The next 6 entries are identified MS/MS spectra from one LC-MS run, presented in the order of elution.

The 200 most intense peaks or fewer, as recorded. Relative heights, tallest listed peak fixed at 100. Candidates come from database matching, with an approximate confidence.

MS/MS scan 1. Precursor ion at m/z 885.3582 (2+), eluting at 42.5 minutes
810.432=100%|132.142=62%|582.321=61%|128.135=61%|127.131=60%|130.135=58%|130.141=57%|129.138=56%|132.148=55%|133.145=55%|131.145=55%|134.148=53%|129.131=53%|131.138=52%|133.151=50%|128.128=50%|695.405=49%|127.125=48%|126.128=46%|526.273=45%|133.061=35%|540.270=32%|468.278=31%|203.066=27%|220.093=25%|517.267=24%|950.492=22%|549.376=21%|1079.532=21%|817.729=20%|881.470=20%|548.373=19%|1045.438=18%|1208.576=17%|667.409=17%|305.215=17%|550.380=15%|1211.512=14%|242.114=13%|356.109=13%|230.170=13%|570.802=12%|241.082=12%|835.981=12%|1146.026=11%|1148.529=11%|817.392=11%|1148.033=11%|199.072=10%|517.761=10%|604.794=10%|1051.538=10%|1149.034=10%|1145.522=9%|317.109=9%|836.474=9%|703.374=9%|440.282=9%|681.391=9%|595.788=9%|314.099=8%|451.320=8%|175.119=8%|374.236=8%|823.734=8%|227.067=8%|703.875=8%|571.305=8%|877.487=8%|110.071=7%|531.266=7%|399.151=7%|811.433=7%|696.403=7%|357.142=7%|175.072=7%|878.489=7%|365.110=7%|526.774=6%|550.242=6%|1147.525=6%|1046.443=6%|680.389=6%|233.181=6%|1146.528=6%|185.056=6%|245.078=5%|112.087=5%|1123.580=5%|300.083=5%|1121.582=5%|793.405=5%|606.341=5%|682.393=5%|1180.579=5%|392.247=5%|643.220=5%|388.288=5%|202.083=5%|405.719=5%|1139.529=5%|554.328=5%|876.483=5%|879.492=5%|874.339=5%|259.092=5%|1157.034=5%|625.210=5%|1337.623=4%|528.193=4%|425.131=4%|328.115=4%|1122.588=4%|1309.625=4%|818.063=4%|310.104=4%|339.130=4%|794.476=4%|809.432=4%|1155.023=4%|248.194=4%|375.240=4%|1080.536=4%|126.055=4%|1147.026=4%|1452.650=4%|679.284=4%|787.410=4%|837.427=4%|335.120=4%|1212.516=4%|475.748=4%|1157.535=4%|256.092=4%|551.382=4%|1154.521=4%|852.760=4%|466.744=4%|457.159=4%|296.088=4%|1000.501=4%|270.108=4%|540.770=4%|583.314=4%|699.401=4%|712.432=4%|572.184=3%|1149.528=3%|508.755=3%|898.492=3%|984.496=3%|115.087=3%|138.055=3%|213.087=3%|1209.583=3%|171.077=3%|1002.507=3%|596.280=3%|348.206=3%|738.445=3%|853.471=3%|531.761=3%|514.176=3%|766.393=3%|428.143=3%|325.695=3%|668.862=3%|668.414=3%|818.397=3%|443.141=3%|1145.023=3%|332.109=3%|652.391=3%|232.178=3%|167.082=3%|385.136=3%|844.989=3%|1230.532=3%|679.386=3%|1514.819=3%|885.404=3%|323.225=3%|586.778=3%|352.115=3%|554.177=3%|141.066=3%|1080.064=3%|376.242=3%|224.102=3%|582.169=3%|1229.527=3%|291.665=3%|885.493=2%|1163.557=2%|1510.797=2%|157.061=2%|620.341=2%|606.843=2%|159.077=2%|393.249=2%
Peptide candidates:
* (tmtpro)-YNLDAS(ph)EEEDSN: 99%
Peak annotations:
- 810.432: b4
- 132.142: reporter ion
- 582.321: b2
- 128.135: reporter ion
- 127.131: reporter ion
- 130.135: reporter ion
- 130.141: reporter ion
- 129.138: reporter ion
- 132.148: reporter ion
- 133.145: reporter ion
- 131.145: reporter ion
- 134.148: reporter ion
- 129.131: reporter ion
- 131.138: reporter ion
- 133.151: reporter ion
- 128.128: reporter ion
- 695.405: b3
- 127.125: reporter ion
- 126.128: reporter ion
- 468.278: b1
- 203.066: y2-NH3
- 220.093: y2
- 950.492: b6-H3PO4
- 1079.532: b7-H3PO4
- 881.470: b5
- 1208.576: b8-H3PO4
- 667.409: a3
- 305.215: whole tag
- 317.109: y3-H2O
- 440.282: a1
- 314.099: int. EDS-H2O
- 811.433: b4 iso1
- 696.403: b3 iso1
- 793.405: b4-NH3
- 202.083: y2-H2O
- 554.328: a2
- 1337.623: b9-H3PO4
- 1080.536: b7-H3PO4 iso1
- 1452.650: b10-H3PO4
- 335.120: y3
- 1209.583: b8-H3PO4 iso1
- 853.471: a5
- 668.414: a3 iso1
- 332.109: int. EDS

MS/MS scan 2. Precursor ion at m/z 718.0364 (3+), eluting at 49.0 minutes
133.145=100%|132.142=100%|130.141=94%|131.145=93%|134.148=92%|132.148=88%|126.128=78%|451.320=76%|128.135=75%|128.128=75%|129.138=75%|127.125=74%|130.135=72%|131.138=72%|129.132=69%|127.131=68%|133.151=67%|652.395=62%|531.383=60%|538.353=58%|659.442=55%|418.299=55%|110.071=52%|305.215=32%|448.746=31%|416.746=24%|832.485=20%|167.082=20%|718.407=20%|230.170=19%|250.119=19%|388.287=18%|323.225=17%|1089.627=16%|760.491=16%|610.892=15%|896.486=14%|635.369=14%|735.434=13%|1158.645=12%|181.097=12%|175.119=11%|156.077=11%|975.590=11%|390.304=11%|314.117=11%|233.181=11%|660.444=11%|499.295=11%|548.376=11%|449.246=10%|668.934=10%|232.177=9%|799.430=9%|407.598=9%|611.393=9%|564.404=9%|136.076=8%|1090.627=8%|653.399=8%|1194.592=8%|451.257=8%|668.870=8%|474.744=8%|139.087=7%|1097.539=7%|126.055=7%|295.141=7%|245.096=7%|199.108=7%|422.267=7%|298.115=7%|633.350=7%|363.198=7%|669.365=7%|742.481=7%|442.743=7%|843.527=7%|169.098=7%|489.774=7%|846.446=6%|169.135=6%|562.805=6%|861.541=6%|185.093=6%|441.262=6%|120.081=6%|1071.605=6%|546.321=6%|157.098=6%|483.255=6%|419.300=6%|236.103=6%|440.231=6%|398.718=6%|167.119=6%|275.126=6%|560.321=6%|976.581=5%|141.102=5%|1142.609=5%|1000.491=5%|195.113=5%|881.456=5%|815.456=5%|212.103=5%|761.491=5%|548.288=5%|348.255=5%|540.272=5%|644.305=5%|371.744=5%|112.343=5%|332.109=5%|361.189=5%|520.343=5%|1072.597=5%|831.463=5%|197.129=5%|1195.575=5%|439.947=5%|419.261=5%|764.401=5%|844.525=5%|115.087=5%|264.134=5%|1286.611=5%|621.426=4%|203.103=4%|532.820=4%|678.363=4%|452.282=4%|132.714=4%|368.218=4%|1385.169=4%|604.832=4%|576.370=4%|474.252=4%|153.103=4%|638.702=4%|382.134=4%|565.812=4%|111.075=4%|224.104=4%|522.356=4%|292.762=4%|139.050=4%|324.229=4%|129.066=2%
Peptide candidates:
* (tmtpro)-LLQTTNNS(ph)PM(ox)NSK(tmtpro): 98%
Peak annotations:
- 133.145: reporter ion
- 132.142: reporter ion
- 130.141: reporter ion
- 131.145: reporter ion
- 134.148: reporter ion
- 132.148: reporter ion
- 126.128: reporter ion
- 451.320: y1
- 128.135: reporter ion
- 128.128: reporter ion
- 129.138: reporter ion
- 127.125: reporter ion
- 130.135: reporter ion
- 131.138: reporter ion
- 129.132: reporter ion
- 127.131: reporter ion
- 133.151: reporter ion
- 652.395: y3
- 531.383: b2
- 538.353: y2
- 659.442: b3
- 418.299: b1
- 305.215: whole tag
- 448.746: y5++
- 416.746: y5-CH4SO++
- 832.485: y5-CH4SO
- 1089.627: b7
- 760.491: b4
- 896.486: y5
- 635.369: y3-NH3
- 735.434: y4-CH4SO
- 1158.645: b8-H3PO4
- 975.590: b6
- 390.304: a1
- 660.444: b3 iso1
- 449.246: y5++ iso1
- 799.430: y4
- 1090.627: b7 iso1
- 653.399: y3 iso1
- 245.096: int. PM(ox)
- 742.481: b4-H2O
- 843.527: b5-H2O
- 861.541: b5
- 185.093: int. TT-H2O
- 1071.605: b7-H2O
- 483.255: y6-H3PO4++
- 419.300: b1 iso1
- 440.231: y5-NH3++
- 761.491: b4 iso1
- 540.272: y7-H3PO4++
- 520.343: y2-H2O
- 844.525: b5-H2O iso1
- 203.103: int. TT

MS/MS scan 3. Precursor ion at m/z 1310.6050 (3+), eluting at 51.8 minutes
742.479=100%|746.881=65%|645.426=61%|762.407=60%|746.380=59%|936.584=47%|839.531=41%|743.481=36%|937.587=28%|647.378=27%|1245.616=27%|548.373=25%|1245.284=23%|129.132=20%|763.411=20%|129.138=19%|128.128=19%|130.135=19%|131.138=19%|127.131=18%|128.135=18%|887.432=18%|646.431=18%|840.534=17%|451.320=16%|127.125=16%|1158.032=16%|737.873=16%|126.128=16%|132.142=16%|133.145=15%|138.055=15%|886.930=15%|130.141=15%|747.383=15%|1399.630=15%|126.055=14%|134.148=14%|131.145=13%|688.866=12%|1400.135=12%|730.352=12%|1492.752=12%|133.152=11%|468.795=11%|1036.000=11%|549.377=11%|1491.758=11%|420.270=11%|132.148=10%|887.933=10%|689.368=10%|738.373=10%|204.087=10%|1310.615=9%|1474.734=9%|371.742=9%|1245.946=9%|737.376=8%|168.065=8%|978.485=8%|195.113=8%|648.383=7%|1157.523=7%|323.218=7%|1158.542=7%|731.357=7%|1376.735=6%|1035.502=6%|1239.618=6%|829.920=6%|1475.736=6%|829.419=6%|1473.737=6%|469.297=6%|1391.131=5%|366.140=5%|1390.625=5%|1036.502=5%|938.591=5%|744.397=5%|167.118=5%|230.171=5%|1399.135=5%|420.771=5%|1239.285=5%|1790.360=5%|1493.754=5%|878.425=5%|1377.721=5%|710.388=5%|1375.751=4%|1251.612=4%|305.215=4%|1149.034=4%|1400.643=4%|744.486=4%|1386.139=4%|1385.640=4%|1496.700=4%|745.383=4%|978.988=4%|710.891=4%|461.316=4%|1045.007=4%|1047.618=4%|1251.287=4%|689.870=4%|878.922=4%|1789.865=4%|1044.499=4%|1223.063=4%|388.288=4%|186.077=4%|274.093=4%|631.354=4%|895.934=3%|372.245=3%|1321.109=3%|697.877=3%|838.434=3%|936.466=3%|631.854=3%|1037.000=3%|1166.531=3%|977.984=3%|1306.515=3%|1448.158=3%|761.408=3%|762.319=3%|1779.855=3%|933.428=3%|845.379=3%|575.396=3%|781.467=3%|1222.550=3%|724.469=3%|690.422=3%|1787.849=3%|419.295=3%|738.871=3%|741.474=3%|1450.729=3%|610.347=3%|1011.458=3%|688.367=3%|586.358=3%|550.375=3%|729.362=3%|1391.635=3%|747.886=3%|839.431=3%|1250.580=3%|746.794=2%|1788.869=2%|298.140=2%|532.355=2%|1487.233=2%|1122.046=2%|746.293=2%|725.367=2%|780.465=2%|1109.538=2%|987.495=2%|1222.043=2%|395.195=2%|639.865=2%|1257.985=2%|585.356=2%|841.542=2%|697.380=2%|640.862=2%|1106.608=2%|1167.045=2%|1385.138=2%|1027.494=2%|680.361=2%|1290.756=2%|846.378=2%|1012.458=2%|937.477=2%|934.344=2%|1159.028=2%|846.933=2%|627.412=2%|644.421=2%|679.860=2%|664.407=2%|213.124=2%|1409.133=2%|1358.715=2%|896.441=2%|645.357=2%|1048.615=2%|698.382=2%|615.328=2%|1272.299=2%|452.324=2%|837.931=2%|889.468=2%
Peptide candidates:
* (tmtpro)-RADDFPVRDDPS(ph)DVT(ph)DEDEGPAEPPPPPK(tmtpro) via the M+1 peak: 99%
Peak annotations:
- 742.479: y4
- 746.881: b10++ iso1
- 645.426: y3
- 762.407: b4
- 746.380: b10++
- 936.584: y6
- 839.531: y5
- 743.481: y4 iso1
- 937.587: y6 iso1
- 647.378: b3
- 548.373: y2
- 129.132: reporter ion
- 763.411: b4 iso1
- 129.138: reporter ion
- 128.128: reporter ion
- 130.135: reporter ion
- 131.138: reporter ion
- 127.131: reporter ion
- 128.135: reporter ion
- 887.432: b13-H3PO4++ iso1
- 646.431: y3 iso1
- 840.534: y5 iso1
- 451.320: y1
- 127.125: reporter ion
- 737.873: b10-NH3++
- 126.128: reporter ion
- 132.142: reporter ion
- 133.145: reporter ion
- 886.930: b13-H3PO4++
- 130.141: reporter ion
- 747.383: b10++ iso2
- 134.148: reporter ion
- 131.145: reporter ion
- 688.866: b9++
- 1492.752: b10 iso1
- 133.152: reporter ion
- 468.795: y6++
- 549.377: y2 iso1
- 1491.758: b10
- 420.270: y5++
- 132.148: reporter ion
- 887.933: b13-H3PO4++ iso2
- 689.368: b9++ iso1
- 738.373: b10-NH3++ iso1
- 1474.734: b10-NH3
- 371.742: y4++
- 737.376: b10-H2O++
- 195.113: int. PP
- 648.383: b3 iso1
- 323.218: y3++
- 1376.735: b9
- 829.920: b12-H3PO4++ iso1
- 1475.736: b10-NH3 iso1
- 829.419: b12-H3PO4++
- 1473.737: b10-H2O
- 469.297: y6++ iso1
- 938.591: y6 iso2
- 744.397: b4-H2O
- 167.118: int. PP-CO
- 420.771: y5++ iso1
- 1493.754: b10 iso2
- 710.388: y11++
- 305.215: whole tag
- 744.486: y4 iso2
- 745.383: b4-NH3
- 710.891: y11++ iso1
- 461.316: b1
- 1047.618: y7-H2O
- 689.870: b9++ iso2
- 631.354: b8++
- 372.245: y4++ iso1
- 936.466: b14-H3PO4++
- 631.854: b8++ iso1
- 724.469: y4-H2O
- 738.871: b10-NH3++ iso2
- 747.886: b10++ iso3
- 298.140: int. PAE
- 532.355: b2
- 395.195: int. PAEP
- 841.542: y5 iso2
- 680.361: b9-H2O++ iso1
- 627.412: y3-H2O
- 679.860: b9-H2O++
- 1358.715: b9-H2O
- 1048.615: y7-H2O iso1
- 452.324: y1 iso1

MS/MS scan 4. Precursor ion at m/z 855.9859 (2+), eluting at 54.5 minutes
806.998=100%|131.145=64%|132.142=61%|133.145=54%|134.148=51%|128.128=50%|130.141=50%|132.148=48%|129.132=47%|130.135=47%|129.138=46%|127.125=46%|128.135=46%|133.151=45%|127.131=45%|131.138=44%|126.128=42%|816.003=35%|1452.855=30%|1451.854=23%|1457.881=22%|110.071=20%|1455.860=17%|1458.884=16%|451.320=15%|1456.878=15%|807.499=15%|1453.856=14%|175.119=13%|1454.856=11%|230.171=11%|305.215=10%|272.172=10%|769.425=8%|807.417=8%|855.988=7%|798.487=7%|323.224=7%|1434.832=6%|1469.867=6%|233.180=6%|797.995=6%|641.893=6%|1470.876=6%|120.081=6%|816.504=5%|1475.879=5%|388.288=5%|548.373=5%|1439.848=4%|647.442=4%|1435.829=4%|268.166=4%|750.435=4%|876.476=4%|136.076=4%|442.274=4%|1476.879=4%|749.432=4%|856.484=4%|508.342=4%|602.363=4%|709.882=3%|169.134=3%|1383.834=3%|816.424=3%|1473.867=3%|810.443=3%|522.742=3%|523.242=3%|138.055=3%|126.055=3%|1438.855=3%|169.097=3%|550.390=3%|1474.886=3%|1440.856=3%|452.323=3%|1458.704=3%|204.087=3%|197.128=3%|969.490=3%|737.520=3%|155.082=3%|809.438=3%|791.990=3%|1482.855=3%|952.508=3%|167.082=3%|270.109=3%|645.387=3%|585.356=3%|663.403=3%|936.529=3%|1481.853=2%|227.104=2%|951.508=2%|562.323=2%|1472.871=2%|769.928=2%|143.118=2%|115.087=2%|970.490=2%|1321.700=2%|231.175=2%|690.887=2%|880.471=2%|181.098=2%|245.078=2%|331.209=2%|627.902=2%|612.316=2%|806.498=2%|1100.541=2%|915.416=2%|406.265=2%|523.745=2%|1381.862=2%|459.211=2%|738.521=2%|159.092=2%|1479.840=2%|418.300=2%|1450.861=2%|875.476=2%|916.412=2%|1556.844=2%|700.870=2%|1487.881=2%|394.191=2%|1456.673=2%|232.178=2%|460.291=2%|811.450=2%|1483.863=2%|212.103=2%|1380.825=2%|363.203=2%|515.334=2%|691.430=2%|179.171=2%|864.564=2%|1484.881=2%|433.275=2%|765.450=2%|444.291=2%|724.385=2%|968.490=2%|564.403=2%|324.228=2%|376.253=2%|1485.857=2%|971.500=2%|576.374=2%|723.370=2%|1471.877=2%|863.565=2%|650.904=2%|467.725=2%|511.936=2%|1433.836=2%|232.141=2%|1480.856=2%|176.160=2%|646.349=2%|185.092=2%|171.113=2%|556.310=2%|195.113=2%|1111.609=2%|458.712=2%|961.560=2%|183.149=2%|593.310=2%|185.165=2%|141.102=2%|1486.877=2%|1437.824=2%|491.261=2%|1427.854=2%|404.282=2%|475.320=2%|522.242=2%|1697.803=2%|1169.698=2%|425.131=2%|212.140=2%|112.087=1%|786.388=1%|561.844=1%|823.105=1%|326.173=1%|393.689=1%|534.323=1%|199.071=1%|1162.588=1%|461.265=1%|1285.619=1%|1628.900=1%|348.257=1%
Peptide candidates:
* (tmtpro)-K(tmtpro)GS(ph)FSALVGR via the M+1 peak: 90%
Peak annotations:
- 806.998: precursor-H3PO4++ iso1
- 131.145: reporter ion
- 132.142: reporter ion
- 133.145: reporter ion
- 134.148: reporter ion
- 128.128: reporter ion
- 130.141: reporter ion
- 132.148: reporter ion
- 129.132: reporter ion
- 130.135: reporter ion
- 129.138: reporter ion
- 127.125: reporter ion
- 128.135: reporter ion
- 133.151: reporter ion
- 127.131: reporter ion
- 131.138: reporter ion
- 126.128: reporter ion
- 807.499: precursor-H3PO4++ iso2
- 175.119: y1
- 305.215: whole tag
- 120.081: F immonium
- 750.435: y7 iso1
- 876.476: y9-H3PO4 iso1
- 749.432: y7
- 602.363: y6
- 737.520: b1
- 331.209: y3
- 806.498: precursor-H3PO4++
- 738.521: b1 iso1
- 875.476: y9-H3PO4
- 515.334: y5
- 864.564: b3-H3PO4 iso1
- 444.291: y4
- 863.565: b3-H3PO4
- 232.141: y2
- 112.087: R-NH3 immonium

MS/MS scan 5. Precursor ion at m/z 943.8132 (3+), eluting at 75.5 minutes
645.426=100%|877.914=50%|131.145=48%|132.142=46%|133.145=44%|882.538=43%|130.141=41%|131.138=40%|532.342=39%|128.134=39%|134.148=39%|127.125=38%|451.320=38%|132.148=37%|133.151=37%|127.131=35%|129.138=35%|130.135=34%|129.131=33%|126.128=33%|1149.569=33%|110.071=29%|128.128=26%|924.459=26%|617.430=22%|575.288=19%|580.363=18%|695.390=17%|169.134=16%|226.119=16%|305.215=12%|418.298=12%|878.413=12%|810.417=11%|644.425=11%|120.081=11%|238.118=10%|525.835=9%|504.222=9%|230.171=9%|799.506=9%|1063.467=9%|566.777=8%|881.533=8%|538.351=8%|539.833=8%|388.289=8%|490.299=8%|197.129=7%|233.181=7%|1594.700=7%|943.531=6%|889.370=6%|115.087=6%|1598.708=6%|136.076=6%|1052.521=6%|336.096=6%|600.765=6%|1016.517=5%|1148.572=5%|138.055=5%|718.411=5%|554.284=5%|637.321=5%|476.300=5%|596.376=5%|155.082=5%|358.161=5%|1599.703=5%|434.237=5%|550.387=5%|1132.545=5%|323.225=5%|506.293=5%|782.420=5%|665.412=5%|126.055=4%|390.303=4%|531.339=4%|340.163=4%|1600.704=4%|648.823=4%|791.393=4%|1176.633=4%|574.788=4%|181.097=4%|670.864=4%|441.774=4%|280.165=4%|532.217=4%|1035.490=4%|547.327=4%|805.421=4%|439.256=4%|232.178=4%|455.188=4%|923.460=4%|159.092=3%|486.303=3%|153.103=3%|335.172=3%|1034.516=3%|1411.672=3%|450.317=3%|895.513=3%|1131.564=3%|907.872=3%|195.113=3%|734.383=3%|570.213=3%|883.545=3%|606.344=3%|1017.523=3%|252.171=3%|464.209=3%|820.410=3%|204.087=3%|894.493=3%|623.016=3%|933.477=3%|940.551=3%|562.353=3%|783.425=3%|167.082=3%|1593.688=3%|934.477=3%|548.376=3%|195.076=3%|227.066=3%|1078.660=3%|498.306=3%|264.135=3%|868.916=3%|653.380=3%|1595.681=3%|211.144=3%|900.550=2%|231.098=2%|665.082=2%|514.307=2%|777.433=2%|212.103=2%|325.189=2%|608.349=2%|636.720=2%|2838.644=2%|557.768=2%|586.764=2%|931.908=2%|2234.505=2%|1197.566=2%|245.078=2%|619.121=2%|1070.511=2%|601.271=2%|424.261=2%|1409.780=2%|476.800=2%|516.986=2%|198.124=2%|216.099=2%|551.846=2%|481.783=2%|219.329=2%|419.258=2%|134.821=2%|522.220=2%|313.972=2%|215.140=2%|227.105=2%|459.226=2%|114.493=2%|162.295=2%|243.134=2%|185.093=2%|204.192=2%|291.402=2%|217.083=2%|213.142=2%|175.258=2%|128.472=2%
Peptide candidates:
* (tmtpro)-LNIPGT(ph)PVLEDFPQNDDEK(tmtpro): 99%
Peak annotations:
- 645.426: b3
- 131.145: reporter ion
- 132.142: reporter ion
- 133.145: reporter ion
- 882.538: b6-H3PO4
- 130.141: reporter ion
- 131.138: reporter ion
- 532.342: b2
- 128.134: reporter ion
- 134.148: reporter ion
- 127.125: reporter ion
- 451.320: y1
- 132.148: reporter ion
- 133.151: reporter ion
- 127.131: reporter ion
- 129.138: reporter ion
- 130.135: reporter ion
- 129.131: reporter ion
- 126.128: reporter ion
- 1149.569: y7
- 128.128: reporter ion
- 924.459: y5
- 617.430: a3
- 575.288: y7++
- 580.363: y2
- 695.390: y3
- 169.134: int. PV-CO
- 226.119: int. PQ
- 305.215: whole tag
- 418.298: b1
- 810.417: y4
- 120.081: F immonium
- 799.506: b5
- 566.777: y7-NH3++
- 197.129: int. PV
- 1052.521: y6
- 336.096: int. PGT(ph)
- 554.284: int. PVLED
- 155.082: int. PG
- 358.161: int. LED
- 1132.545: y7-NH3
- 390.303: a1
- 340.163: int. PQN
- 648.823: y8++
- 1176.633: b8
- 532.217: int. PGT(ph)PV
- 1035.490: y6-NH3
- 439.256: int. PVLE
- 455.188: int. PQND
- 1034.516: y6-H2O
- 1411.672: y9
- 1131.564: y7-H2O
- 570.213: int. PQNDD
- 883.545: b6-H3PO4 iso1
- 562.353: y2-H2O
- 227.066: int. ED-H2O
- 1078.660: b8-H3PO4
- 211.144: int. IP
- 325.189: int. NIP
- 1197.566: y18-H2O++
- 245.078: int. ED
- 198.124: int. PQ-CO
- 215.140: int. LE-CO
- 243.134: int. LE
- 217.083: int. ED-CO

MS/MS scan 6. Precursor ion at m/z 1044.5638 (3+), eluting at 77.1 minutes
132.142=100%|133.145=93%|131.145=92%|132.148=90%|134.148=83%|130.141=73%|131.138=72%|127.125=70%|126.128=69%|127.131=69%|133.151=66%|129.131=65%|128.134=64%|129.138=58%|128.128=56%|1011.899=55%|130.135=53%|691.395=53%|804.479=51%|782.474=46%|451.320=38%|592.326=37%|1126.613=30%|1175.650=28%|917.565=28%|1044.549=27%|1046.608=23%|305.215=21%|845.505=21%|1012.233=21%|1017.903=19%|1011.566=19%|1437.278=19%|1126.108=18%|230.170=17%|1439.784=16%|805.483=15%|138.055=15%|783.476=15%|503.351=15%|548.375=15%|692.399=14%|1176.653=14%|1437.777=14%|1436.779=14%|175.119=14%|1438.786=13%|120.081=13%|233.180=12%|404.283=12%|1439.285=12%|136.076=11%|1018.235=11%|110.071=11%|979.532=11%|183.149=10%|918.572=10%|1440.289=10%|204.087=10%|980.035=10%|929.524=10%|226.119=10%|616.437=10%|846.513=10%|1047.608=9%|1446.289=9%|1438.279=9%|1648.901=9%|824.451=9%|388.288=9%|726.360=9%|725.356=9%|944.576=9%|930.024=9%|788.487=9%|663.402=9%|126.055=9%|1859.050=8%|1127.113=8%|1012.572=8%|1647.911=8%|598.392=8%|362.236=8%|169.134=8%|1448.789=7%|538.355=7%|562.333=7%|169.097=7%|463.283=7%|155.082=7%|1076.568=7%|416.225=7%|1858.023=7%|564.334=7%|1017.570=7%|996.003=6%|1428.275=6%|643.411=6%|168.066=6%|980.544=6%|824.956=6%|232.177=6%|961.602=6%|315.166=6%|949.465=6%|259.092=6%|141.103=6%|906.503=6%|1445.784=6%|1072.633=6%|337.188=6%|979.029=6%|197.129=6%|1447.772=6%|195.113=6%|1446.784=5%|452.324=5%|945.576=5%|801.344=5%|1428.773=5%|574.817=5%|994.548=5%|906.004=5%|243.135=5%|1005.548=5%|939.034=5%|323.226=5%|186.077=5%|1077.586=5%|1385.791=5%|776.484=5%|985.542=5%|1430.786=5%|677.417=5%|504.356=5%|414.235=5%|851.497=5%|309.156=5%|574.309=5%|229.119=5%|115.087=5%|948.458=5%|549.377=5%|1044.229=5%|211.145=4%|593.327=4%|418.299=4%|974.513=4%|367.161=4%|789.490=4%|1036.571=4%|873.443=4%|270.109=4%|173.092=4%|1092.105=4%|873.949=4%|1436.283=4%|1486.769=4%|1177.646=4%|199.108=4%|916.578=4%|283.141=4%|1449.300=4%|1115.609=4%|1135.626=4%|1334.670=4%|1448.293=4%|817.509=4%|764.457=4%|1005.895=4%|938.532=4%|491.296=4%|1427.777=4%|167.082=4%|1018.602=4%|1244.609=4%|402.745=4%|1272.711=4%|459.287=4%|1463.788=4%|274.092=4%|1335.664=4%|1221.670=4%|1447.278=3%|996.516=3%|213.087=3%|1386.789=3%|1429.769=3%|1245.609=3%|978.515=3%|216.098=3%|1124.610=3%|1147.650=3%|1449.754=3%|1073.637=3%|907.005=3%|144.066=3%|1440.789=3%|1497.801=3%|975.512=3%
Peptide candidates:
* (tmtpro)-GTEVLLEEPLPLETARES(ph)PSFK(tmtpro) via the M+1 peak: 98%
Peak annotations:
- 132.142: reporter ion
- 133.145: reporter ion
- 131.145: reporter ion
- 132.148: reporter ion
- 134.148: reporter ion
- 130.141: reporter ion
- 131.138: reporter ion
- 127.125: reporter ion
- 126.128: reporter ion
- 127.131: reporter ion
- 133.151: reporter ion
- 129.131: reporter ion
- 128.134: reporter ion
- 129.138: reporter ion
- 128.128: reporter ion
- 1011.899: precursor-H3PO4+++ iso1
- 130.135: reporter ion
- 691.395: b4
- 804.479: b5
- 782.474: y4
- 451.320: y1
- 592.326: b3
- 1126.613: b18-H3PO4++ iso1
- 1175.650: b8
- 917.565: b6
- 1046.608: b7
- 305.215: whole tag
- 1012.233: precursor-H3PO4+++ iso2
- 1011.566: precursor-H3PO4+++
- 1126.108: b18-H3PO4++
- 805.483: b5 iso1
- 783.476: y4 iso1
- 692.399: b4 iso1
- 1176.653: b8 iso1
- 120.081: F immonium
- 918.572: b6 iso1
- 929.524: y14-H3PO4++
- 1047.608: b7 iso1
- 1648.901: y12-H3PO4 iso1
- 824.451: y12-H3PO4++
- 930.024: y14-H3PO4++ iso1
- 663.402: a4
- 1127.113: b18-H3PO4++ iso2
- 1012.572: precursor-H3PO4+++ iso3
- 1647.911: y12-H3PO4
- 598.392: y2
- 362.236: b1
- 463.283: b2
- 1858.023: y14-H3PO4
- 564.334: a3
- 824.956: y12-H3PO4++ iso1
- 949.465: y5
- 452.324: y1 iso1
- 1385.791: b10
- 776.484: a5
- 851.497: y5-H3PO4
- 1044.229: precursor+++
- 593.327: b3 iso1
- 873.443: y12++
- 873.949: y12++ iso1
- 1177.646: b8 iso2
- 764.457: y4-H2O
- 1272.711: b9
- 1386.789: b10 iso1
- 978.515: y14++
- 1147.650: a8

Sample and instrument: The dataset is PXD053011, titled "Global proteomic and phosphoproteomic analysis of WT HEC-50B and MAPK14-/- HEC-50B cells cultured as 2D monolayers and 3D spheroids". Species: Homo sapiens. Sample conditions: strain: HEC-50B; material: cells; time: 12 days culture; extract: phosphopeptides (Fe-NTA enrichment); mixed conditions: wild type and MAPK14 knockout, 2D monolayer and 3D spheroid; fraction: 3. The protease here was trypsin. Run on Orbitrap Exploris 480, fragmented with HCD.